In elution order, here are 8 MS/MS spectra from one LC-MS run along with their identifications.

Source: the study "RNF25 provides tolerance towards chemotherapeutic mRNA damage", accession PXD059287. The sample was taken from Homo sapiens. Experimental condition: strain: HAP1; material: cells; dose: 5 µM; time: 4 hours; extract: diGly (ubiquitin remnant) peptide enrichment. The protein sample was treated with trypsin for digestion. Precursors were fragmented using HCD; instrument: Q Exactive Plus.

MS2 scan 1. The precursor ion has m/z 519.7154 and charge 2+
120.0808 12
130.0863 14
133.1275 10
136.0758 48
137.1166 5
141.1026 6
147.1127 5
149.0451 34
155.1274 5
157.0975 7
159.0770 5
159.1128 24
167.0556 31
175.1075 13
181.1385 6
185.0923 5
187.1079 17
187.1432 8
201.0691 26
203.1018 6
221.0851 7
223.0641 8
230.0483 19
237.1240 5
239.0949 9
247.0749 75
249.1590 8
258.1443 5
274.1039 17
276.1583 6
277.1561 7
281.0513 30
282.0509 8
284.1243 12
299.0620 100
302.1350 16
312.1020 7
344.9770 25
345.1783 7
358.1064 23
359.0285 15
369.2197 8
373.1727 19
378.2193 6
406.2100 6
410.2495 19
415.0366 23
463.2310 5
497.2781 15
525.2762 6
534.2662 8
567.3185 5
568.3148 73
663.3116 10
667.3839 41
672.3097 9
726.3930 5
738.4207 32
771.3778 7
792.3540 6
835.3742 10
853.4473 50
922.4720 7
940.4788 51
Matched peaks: 247.07 = y1 +C[+125.0477], 406.21 = b2 +K[+114.0429]Y, 463.23 = b3 +G, 534.27 = b4 +A, 663.31 = b5 +E, 792.35 = b6 +E, 358.11 = y2-H2O, 136.08 = imm. Y
Sequence: K[+114.0429]YGAEEC[+125.0477] - good, 90%
Taxon: Homo sapiens

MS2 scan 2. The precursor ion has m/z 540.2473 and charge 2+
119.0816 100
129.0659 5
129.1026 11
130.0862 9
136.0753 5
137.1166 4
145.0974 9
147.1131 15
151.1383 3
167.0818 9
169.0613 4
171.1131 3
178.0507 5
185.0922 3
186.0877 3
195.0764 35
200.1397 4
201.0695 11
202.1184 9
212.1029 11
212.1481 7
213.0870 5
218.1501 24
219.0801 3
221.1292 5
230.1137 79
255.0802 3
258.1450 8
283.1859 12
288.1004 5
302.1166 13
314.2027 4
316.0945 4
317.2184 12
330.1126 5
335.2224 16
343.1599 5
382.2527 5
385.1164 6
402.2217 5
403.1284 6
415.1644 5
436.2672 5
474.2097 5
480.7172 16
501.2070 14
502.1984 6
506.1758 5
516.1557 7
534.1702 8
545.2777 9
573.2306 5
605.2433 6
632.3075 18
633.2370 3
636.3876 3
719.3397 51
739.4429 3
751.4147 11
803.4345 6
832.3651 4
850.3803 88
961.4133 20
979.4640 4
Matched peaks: 147.11 = y1 +K, 218.15 = y2 +A, 317.22 = y3 +V, 545.28 = y4 +C[+125.0477], 632.31 = y5 +S, 719.34 = y6 +S, 850.38 = y7 +M, 230.11 = b2 +TQ, 129.10 = y1-H2O, 130.09 = y1-NH3, 200.14 = y2-H2O, 832.37 = y7-H2O, 961.41 = y8-NH3, 480.72 = y8-H2O 2+, 212.10 = b2-H2O, 213.09 = b2-NH3, 202.12 = a2, 171.11 = internal VA, 201.07 = internal MS-H2O, 219.08 = internal MS, 288.10 = internal SC[+125.0477]-CO, 316.09 = internal SC[+125.0477], 385.12 = internal SSC[+125.0477]-H2O, 403.13 = internal SSC[+125.0477], 415.16 = internal SC[+125.0477]V, 502.20 = internal SSC[+125.0477]V, 534.17 = internal MSSC[+125.0477]
Sequence: TQMSSC[+125.0477]VAK - good, 90%
Taxon: Homo sapiens

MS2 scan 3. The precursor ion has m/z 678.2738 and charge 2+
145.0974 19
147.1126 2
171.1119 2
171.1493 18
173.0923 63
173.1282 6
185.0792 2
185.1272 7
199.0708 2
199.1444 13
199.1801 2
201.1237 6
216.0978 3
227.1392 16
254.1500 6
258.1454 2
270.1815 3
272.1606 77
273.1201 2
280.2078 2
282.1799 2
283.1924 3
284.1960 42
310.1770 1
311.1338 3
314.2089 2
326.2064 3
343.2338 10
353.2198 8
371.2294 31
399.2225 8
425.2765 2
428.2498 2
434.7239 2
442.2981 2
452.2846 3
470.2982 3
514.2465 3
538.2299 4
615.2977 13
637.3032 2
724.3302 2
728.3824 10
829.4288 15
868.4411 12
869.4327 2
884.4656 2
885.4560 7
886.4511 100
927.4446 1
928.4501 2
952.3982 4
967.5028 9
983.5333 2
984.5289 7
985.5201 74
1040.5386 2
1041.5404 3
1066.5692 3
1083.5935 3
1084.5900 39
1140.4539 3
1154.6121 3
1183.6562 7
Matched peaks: 147.11 = y1 +K, 310.18 = y2 +Y, 538.23 = y3 +C[+125.0477], 637.30 = y4 +V, 724.33 = y5 +S, 952.40 = y6 +C[+125.0477], 1140.45 = y8 +GM, 216.10 = b2 +TN, 273.12 = b3 +G, 199.07 = b2-NH3
Sequence: TNGMC[+125.0477]SVC[+125.0477]YK - good, 90%

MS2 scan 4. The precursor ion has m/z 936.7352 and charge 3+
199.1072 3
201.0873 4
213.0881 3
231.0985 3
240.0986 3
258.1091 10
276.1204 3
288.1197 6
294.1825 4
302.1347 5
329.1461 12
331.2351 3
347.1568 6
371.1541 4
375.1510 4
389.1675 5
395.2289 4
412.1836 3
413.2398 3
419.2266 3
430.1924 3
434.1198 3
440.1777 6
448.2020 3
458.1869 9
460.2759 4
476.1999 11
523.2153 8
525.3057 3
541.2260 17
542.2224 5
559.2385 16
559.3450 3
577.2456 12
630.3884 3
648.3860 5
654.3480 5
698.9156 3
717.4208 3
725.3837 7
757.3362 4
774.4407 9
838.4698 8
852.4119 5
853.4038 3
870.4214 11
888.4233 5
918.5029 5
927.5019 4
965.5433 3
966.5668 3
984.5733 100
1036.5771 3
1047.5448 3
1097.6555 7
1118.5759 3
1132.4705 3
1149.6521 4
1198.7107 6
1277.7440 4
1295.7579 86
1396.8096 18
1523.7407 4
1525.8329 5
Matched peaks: 419.23 = y3 +ASK[GG], 774.44 = y6 +KIN, 918.50 = y8 +GS, 1047.54 = y9 +E, 1118.58 = y10 +A, 1523.74 = y13 +EEF, 434.12 = b3 +[Acetyl]-M[Oxidation]ED
Sequence: [Acetyl]-M[Oxidation]EDMNEYSNIEEFAEGSKINASK[GG] - good, 85%; something unlisted - speculative, 15%
Mass error: -2.3 ppm
Taxon: Homo sapiens

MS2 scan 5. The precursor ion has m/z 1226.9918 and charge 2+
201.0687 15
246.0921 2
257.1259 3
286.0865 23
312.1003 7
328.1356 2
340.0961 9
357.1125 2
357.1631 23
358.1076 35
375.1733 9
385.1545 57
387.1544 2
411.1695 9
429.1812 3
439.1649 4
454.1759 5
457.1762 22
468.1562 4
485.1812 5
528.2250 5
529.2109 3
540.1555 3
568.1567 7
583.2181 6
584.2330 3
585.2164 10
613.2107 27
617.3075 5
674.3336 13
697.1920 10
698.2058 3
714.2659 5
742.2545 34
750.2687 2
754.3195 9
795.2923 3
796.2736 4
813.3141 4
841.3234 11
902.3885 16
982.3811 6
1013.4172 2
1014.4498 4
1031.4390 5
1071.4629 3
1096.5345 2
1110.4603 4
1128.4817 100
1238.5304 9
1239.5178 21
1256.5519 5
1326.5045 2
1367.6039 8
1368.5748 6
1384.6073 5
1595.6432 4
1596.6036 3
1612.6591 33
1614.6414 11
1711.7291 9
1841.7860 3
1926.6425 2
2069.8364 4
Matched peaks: 375.17 = y2 +C[+125.0477]K, 617.31 = y3 +K[+114.0429], 674.33 = y4 +G, 902.39 = y5 +C[+125.0477], 1031.44 = y6 +E, 1128.48 = y7 +P, 1256.55 = y8 +Q, 1384.61 = y9 +Q, 1612.66 = y10 +C[+125.0477], 1711.73 = y11 +V, 286.09 = b2 +C[+125.0477]G, 385.15 = b3 +V, 613.21 = b4 +C[+125.0477], 742.25 = b5 +E, 841.32 = b6 +V, 1013.42 = y6-H2O, 1110.46 = y7-H2O, 1238.53 = y8-H2O, 1239.52 = y8-NH3, 1595.64 = y10-NH3, 201.07 = a1, 357.16 = a3, 585.22 = a4, 714.27 = a5, 257.13 = internal QQ, 328.14 = internal VC[+125.0477], 340.10 = internal C[+125.0477]E-H2O, 358.11 = internal C[+125.0477]E, 439.16 = internal VC[+125.0477]E-H2O, 457.18 = internal VC[+125.0477]E, 485.18 = internal C[+125.0477]QQ, 528.23 = internal C[+125.0477]GK[+114.0429], 583.22 = internal QPEC[+125.0477], 754.32 = internal PEC[+125.0477]GK[+114.0429], 982.38 = internal PEC[+125.0477]GK[+114.0429]C[+125.0477]
Sequence: C[+125.0477]GVC[+125.0477]EVC[+125.0477]QQPEC[+125.0477]GK[+114.0429]C[+125.0477]K - good, 90%
Taxon: Homo sapiens

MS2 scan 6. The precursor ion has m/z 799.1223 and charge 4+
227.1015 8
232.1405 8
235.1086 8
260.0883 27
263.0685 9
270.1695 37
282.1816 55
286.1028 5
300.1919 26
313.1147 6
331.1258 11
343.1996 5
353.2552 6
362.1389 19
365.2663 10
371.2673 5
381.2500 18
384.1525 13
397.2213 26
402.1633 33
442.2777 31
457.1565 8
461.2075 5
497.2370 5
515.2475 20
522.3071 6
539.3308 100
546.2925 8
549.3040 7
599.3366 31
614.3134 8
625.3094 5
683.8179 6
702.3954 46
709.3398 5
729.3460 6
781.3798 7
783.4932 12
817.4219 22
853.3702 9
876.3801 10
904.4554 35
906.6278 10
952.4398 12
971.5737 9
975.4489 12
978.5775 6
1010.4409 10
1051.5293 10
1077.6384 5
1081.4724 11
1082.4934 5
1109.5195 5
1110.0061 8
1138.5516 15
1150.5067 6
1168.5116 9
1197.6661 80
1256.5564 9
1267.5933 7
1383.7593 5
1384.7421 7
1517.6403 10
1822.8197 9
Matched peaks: 232.14 = y2 +GR, 442.28 = y4 +PL, 539.33 = y5 +P, 270.17 = y5 2+, 702.40 = y6 +Y, 817.42 = y7 +D, 904.46 = y8 +S, 1051.53 = y9 +F, 1138.55 = y10 +S, 1267.59 = y11 +E, 1822.82 = y15, 260.09 = b3 +SGD, 331.13 = b4 +A, 402.16 = b5 +A, 515.25 = b6 +I, 614.31 = b7 +V, 729.35 = b8 +D, 876.38 = b9 +M[+15.9949], 975.45 = b10 +V, 522.31 = y5-NH3, 313.11 = b4-H2O, 384.15 = b5-H2O, 497.24 = b6-H2O, 235.11 = internal SF, 263.07 = internal DM[+15.9949], 362.14 = internal VDM[+15.9949], 397.22 = internal PGK[+114.0429], 457.16 = internal PMC[+125.0477], 461.21 = internal VDM[+15.9949]V, 853.37 = internal PGK[+114.0429]PMC[+125.0477]
Sequence: SGDAAIVDM[+15.9949]VPGK[+114.0429]PMC[+125.0477]VESFSDYPPLGR - good, 90%

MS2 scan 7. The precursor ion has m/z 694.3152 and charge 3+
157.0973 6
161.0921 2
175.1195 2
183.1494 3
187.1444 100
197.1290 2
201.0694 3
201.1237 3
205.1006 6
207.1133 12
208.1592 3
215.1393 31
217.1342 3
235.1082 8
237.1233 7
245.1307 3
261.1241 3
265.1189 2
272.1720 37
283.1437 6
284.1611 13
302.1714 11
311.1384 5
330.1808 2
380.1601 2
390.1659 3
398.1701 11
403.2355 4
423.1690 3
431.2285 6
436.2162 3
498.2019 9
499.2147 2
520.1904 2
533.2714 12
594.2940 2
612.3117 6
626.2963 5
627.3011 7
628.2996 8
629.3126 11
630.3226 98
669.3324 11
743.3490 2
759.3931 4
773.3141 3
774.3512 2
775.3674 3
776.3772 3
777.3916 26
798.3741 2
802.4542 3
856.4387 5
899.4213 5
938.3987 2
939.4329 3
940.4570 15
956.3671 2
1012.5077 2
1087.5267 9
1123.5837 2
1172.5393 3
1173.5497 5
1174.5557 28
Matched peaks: 175.12 = y1 +R, 272.17 = y2 +P, 669.33 = y6, 798.37 = y7 +E, 899.42 = y8 +T, 1012.51 = y9 +L, 956.37 = b7, 205.10 = a2
Sequence: TMGFC[+125.0477]YQILTEPNADPR - good, 90%
Taxon: Homo sapiens

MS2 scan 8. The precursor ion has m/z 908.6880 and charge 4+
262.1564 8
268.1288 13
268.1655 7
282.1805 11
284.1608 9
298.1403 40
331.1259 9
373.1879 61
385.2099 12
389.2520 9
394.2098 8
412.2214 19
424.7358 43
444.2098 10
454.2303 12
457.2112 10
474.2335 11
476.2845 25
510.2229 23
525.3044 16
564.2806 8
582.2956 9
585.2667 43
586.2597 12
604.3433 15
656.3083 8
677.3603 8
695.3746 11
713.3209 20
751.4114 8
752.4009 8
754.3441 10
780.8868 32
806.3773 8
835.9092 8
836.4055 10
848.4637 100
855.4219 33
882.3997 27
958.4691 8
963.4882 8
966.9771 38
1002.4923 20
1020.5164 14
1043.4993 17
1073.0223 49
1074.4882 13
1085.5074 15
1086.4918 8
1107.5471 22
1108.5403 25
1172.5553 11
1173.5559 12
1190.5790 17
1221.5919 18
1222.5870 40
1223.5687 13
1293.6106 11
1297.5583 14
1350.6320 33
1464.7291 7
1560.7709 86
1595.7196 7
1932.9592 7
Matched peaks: 389.25 = y2 +K[GG]K, 476.28 = y3 +S, 604.34 = y4 +Q, 751.41 = y5 +F, 848.46 = y6 +P, 424.74 = y6 2+, 963.49 = y7 +D, 1020.52 = y8 +G, 1107.55 = y9 +S, 1222.59 = y10 +D, 1293.61 = y11 +A, 1350.63 = y12 +G, 1560.77 = y14 +PL, 780.89 = y14 2+, 1932.96 = y17 +PFQ, 966.98 = y17 2+, 1073.02 = y19 2+ +PD, 1108.54 = y20 2+ +A, 1221.59 = y22 2+ +PE, 385.21 = b4, 1043.50 = b11, 1190.58 = b12 +F, 1002.49 = y8-H2O, 835.91 = y15-H2O 2+, 836.41 = y15-NH3 2+, 958.47 = y17-NH3 2+, 268.13 = b3-H2O, 454.23 = b5-H2O, 582.30 = b6-H2O, 695.37 = b7-H2O, 752.40 = b8-H2O, 1172.56 = b12-H2O, 1173.56 = b12-NH3, 268.17 = internal PLG, 284.16 = internal PVS, 298.14 = internal PEA, 331.13 = internal GSAD, 373.19 = internal PFQ, 412.22 = internal PVSQ, 457.21 = internal PDPF, 510.22 = internal PEAPD, 525.30 = internal PVSQL, 585.27 = internal PDPFQ
Sequence: STPVSQLGSADFPEAPDPFQPLGADSGDPFQSK[GG]K - firm, 99%
Mass error: +3.2 ppm
Taxon: Homo sapiens